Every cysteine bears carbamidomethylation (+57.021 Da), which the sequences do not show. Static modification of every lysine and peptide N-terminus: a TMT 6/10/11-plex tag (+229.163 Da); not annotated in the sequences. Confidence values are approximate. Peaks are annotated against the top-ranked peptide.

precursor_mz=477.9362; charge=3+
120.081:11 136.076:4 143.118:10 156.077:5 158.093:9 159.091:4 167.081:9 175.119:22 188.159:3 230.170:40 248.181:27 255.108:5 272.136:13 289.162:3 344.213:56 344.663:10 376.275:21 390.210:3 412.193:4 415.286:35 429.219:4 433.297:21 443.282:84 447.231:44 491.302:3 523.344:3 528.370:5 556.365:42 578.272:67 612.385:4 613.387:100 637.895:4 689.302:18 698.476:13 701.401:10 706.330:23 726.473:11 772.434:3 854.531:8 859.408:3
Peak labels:
158.093  y1-NH3+
175.119  y1+
230.170  tag ion
272.136  y2-NH3+
289.162  y2+
344.213  b1+
344.663  y6-H2O++
390.210  y3+
415.286  a2+
429.219  y4-H2O+
443.282  b2+
447.231  y4+
528.370  a3+
556.365  b3+
578.272  y5+
613.387  b4+
689.302  y6-NH3+
698.476  a5+
706.330  y6+
726.473  b5+
854.531  b6+
859.408  y8-NH3+
Top candidate: NVIGLQMGTNR - 0.99
Theoretical neutral mass: 1430.7867 Da
Explained intensity: 80%
Bond coverage: 10 of 10
Precursor neutral mass: 1430.787 Da
Order not shown by the fragments: none

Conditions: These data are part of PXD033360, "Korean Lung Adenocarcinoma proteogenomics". The biological source of the sample is Homo sapiens. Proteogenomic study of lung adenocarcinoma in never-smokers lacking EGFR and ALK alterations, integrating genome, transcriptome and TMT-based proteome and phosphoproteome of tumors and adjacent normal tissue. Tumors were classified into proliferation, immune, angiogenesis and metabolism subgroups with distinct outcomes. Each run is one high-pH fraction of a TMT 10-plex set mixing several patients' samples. Recorded for this sample: material: lung tissue; clinical group: never-smoker lung adenocarcinoma without EGFR or ALK alteration; extract: tryptic peptides, high-pH reversed-phase fraction, global proteome; fraction: 16. Enzyme used for proteolysis: trypsin. Instrument and fragmentation method: Q Exactive, HCD.